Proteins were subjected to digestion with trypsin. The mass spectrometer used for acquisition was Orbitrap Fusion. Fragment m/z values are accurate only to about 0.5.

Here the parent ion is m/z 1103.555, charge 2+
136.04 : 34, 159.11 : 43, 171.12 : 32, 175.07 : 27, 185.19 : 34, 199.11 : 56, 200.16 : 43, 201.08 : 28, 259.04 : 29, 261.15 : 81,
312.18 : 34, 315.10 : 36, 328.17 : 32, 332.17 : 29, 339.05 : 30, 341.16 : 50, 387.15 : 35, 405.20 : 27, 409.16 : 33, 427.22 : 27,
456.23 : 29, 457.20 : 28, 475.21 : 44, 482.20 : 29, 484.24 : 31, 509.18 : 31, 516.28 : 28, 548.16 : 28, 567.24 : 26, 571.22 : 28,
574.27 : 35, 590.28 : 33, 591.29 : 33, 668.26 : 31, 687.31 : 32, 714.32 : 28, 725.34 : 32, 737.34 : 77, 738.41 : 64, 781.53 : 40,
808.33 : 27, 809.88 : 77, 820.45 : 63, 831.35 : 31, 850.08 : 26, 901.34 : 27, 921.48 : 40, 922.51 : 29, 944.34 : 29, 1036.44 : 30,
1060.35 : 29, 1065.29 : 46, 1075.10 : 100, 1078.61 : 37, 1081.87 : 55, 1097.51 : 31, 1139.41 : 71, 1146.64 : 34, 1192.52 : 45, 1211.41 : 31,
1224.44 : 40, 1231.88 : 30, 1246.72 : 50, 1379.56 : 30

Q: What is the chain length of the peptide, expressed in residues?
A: It has 21 residues.

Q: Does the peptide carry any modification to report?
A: Negative.

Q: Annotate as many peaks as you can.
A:
261.15 y3
475.21 y5
590.28 y6
737.34 y7
808.33 y8
921.48 y9
1036.44 y10
1192.52 y12
199.11 b2
312.18 b3
427.22 b4
714.32 b6
409.16 b4-H2O
171.12 a2
159.11 W immonium
922.51 y9 isotope

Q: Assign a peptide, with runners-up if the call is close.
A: VVLDWTNGEGVDLAFDTIGGK (99%)

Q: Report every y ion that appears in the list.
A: y3, y5, y6, y7, y8, y9, y10 and y12.